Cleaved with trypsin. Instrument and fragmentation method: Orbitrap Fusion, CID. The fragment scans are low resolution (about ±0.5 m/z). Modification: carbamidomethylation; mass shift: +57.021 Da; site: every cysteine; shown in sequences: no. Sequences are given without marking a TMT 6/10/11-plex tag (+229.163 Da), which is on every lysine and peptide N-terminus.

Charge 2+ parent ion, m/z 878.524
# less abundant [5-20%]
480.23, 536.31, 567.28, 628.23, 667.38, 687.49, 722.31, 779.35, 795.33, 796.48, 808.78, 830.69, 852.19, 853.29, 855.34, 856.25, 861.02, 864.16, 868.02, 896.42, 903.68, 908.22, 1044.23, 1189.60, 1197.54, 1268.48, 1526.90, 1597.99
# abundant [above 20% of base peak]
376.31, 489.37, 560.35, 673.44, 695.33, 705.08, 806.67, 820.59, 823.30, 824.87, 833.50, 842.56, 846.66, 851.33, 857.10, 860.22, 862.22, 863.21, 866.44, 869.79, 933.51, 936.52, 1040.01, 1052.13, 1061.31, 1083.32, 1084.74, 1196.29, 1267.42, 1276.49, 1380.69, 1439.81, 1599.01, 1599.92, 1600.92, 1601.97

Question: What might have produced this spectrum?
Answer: SYSQQLFLALK, secure

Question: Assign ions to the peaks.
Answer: 376.31 = y1, 489.37 = y2, 560.35 = y3, 673.44 = y4, 820.59 = y5, 933.51 = y6, 1189.60 = y8, 1276.49 = y9, 1439.81 = y10, 480.23 = b2, 567.28 = b3, 695.33 = b4, 823.30 = b5, 936.52 = b6, 1083.32 = b7, 1267.42 = b9, 1380.69 = b10, 667.38 = a4, 795.33 = a5, 869.79 = parent-18^2, 1268.48 = b9 iso1

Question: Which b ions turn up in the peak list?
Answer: b2, b3, b4, b5, b6, b7, b9 and b10.